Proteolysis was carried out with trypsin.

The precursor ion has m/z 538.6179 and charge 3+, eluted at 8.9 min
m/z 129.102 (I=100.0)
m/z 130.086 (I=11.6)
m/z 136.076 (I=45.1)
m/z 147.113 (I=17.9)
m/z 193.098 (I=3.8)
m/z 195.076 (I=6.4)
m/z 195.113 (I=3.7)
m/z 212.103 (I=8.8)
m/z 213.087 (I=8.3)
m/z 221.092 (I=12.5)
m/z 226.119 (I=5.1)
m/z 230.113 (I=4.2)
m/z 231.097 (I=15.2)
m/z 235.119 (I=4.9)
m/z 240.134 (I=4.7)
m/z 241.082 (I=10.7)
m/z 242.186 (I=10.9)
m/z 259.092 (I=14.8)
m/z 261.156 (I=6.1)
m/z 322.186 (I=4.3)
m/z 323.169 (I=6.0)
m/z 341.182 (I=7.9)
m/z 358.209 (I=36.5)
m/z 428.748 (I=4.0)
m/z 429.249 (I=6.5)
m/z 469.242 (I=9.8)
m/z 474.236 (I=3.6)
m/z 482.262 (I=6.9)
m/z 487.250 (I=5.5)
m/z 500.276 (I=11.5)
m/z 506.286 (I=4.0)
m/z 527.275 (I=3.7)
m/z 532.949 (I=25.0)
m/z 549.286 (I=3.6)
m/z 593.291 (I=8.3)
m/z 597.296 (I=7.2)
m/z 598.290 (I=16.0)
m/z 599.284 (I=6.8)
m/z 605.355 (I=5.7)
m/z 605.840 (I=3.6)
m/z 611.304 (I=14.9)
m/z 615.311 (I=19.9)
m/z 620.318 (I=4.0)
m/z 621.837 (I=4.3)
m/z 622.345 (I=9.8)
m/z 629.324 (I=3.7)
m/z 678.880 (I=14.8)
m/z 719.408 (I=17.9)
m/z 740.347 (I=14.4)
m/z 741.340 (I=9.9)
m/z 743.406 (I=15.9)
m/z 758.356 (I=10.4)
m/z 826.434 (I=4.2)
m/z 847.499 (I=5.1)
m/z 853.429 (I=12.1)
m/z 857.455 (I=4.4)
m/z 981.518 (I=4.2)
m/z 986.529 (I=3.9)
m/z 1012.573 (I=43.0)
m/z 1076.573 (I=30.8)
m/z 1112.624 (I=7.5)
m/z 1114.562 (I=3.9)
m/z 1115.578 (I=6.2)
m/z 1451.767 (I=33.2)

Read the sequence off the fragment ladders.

Precursor neutral mass is 1612.832 Da (m/z 538.6179, charge state 3+).

We read the y series from the C-terminus, starting from water plus a proton (19.018):
y1 147.113: +128.095 = K
y2 261.156: +114.043 = N
y3 358.209: +97.053 = P
y4 487.250: +129.041 = E
y5 615.311: +128.061 = Q
y6 743.406: +128.095 = K
y? 1114.562: +371.156 = unidentified residues
Gap from the last y ion to MH+: 499.28 = unidentified residues

Stepping through the b ions from the N-terminus, beginning from a proton (1.007):
b2 259.092: +258.085 = perhaps E + E
b4 500.276: +241.184 = possibly K + L/I (order not shown)
b6 758.356: +258.080 = perhaps E + E

Given the precursor mass, the b ion at 758.356 and the y ion at 743.406 break bonds that are 113.08 apart: L/I

That gives <gap 258.085><gap 241.184><gap 258.080>LKQEPNK; these steps do not settle the rest. Read L as L or I.

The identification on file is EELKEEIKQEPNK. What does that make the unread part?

258.085: EE, 258.085 by calculation
241.184: LK, 241.179 by calculation
258.080: EE, 258.085 by calculation
The peptide's calculated mass is 1612.831 Da.

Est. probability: 99%
Annotation: [(129.102, "y1-H2O"), (130.086, "y1-NH3"), (147.113, "y1"), (212.103, "internal-PN"), (231.097, "a2"), (241.082, "b2-H2O"), (242.186, "internal-LK"), (259.092, "b2"), (261.156, "y2"), (341.182, "y3-NH3"), (358.209, "y3"), (428.748, "y7²⁺"), (469.242, "y4-H2O"), (482.262, "b4-H2O"), (487.250, "y4"), (500.276, "b4"), (597.296, "y5-H2O"), (598.290, "y5-NH3"), (611.304, "b5-H2O"), (615.311, "y5"), (621.837, "y10²⁺"), (740.347, "b6-H2O"), (743.406, "y6"), (758.356, "b6"), (853.429, "b7-H2O"), (981.518, "b8-H2O"), (1114.562, "y9")]
Another precursor seems to contribute: YGANPHQKPAAAYVK, 3+, precursor 538.95. Ions: b2 221.092, y7 719.408, y8 847.499, y10 1112.624, y14 1451.767